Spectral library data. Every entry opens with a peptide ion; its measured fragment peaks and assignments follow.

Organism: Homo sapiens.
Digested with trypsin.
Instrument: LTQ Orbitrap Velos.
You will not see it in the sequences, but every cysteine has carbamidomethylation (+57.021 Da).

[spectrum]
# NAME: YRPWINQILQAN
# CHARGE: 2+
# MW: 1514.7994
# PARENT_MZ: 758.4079
110.072  0.351, 110.577  0.100, 110.584  0.106, 110.593  0.106
110.602  0.097, 114.862  0.101, 120.081  0.514, 129.102  0.128
133.061  1.000 "y(1)", 136.075  0.331 "imm Y", 147.112  0.103, 155.081  0.188
172.107  0.140, 182.092  0.101, 185.164  0.102, 187.071  0.342 "y(2)-NH3"
201.123  0.107, 204.097  0.183 "y(2)", 225.097  0.112, 225.122  0.308
226.081  0.117, 231.112  0.204, 242.149  0.512 "internal-QI", 243.108  0.189 "internal-NQ"
249.123  0.152, 256.143  0.120 "internal-PW-CO", 284.139  0.198 "internal-PW", 297.120  0.106
303.145  0.732 "b(2)-NH3", 314.145  0.184 "y(3)-H2O", 320.171  0.655 "b(2)", 344.703  0.109
356.192  0.147 "internal-INQ", 415.718  0.212 "b(6)^2", 479.751  0.149 "b(7)^2", 480.249  0.317
528.292  0.141, 536.289  0.135 "b(8)^2", 603.300  0.128 "b(4)", 688.391  0.175 "a(5)"
716.385  0.451 "b(5)", 830.422  0.178 "b(6)", 831.425  0.179 "b(6) isotope", 877.300  0.118
930.488  0.463 "a(7)", 958.488  0.954 "b(7)", 1043.576  0.927 "a(8)", 1071.569  0.369 "b(8)"
1156.656  0.578 "a(9)", 1184.649  0.323 "b(9)", 1284.721  0.135 "a(10)", 1312.722  0.148 "b(10)"
Certainty: 99%

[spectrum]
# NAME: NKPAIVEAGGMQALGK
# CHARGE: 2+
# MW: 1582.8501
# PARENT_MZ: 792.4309
129.102  1.000 "y(1)-H2O", 130.085  0.034 "y(1)-NH3", 141.101  0.176, 147.112  0.050 "y(1)"
169.084  0.035, 169.097  0.814, 184.108  0.335, 185.127  0.038
186.123  0.056 "y(2)-H2O", 198.123  0.178, 200.103  0.033, 204.133  0.296 "y(2)"
208.107  0.045, 209.092  0.811, 213.159  0.029, 225.134  0.055 "b(2)-H2O"
226.119  0.516 "b(2)-NH3", 236.142  0.030, 243.145  0.200 "b(2)", 254.185  0.050
260.105  0.057, 263.139  0.048, 282.180  0.508 "internal-PAI", 297.118  0.054
317.128  0.052 "internal-GMQ", 317.217  0.205 "y(3)", 325.185  0.051, 352.115  0.038
352.159  0.046, 353.254  0.074, 368.157  0.064, 381.249  0.166 "internal-PAIV"
388.161  0.038 "internal-GMQA", 388.255  0.160 "y(4)", 394.208  0.039 "b(4)-NH3", 411.232  0.057 "b(4)"
428.161  0.112, 445.184  0.064, 510.293  0.128 "internal-PAIVE", 516.316  0.068 "y(5)"
627.254  0.133, 647.353  0.119 "y(6)", 695.375  0.073, 704.375  0.137 "y(7)"
744.331  0.050, 761.394  0.234 "y(8)", 826.407  0.044, 832.434  0.235 "y(9)"
943.462  0.066 "y(10)-H2O", 954.469  0.047, 961.473  0.258 "y(10)", 1025.513  0.099
1060.539  0.328 "y(11)", 1061.526  0.082, 1244.659  0.056 "y(13)", 1341.726  0.197 "y(14)"
Certainty: 99%